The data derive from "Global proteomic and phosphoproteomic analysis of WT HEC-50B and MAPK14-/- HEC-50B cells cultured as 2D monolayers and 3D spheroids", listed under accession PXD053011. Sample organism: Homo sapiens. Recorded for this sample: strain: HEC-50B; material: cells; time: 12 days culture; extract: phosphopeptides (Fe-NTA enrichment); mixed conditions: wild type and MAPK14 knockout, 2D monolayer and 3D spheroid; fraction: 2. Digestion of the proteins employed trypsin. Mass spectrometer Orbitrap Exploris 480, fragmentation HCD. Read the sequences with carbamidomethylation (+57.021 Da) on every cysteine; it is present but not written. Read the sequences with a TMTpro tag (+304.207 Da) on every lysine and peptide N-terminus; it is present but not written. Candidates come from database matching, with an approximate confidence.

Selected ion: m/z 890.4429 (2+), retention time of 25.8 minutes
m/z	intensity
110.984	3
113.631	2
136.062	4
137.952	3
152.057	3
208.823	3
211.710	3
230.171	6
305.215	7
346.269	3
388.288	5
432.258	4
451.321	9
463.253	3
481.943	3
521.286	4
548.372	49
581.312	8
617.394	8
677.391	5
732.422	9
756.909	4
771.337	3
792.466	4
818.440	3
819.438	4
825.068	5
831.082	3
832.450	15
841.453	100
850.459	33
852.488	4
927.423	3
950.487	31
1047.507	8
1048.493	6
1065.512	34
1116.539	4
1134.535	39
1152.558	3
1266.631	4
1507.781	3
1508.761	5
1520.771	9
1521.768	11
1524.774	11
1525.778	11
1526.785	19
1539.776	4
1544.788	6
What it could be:
- TDRGTDDS(+79.97)PK, probability 0.99
PTMs: phosphorylation on S8 | Theoretical neutral mass: 1778.8697 Da | Share of listed intensity explained: 61% | Bonds covered: 6 of 9 | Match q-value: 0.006 | Stretches of unproven order: T1-D2, G4-D6
Annotated peaks:
305.22  intact tag
451.32  y1
521.29  b2
548.37  y2
581.31  y8-H3PO4++
617.39  y3-H3PO4
677.39  b3
732.42  y4-H3PO4
818.44  b5-NH3
841.45  precursor-H3PO4++
927.42  y5-H2O
950.49  b6
1047.51  b7-H2O
1048.49  b7-NH3
1065.51  b7
1134.54  b8-H3PO4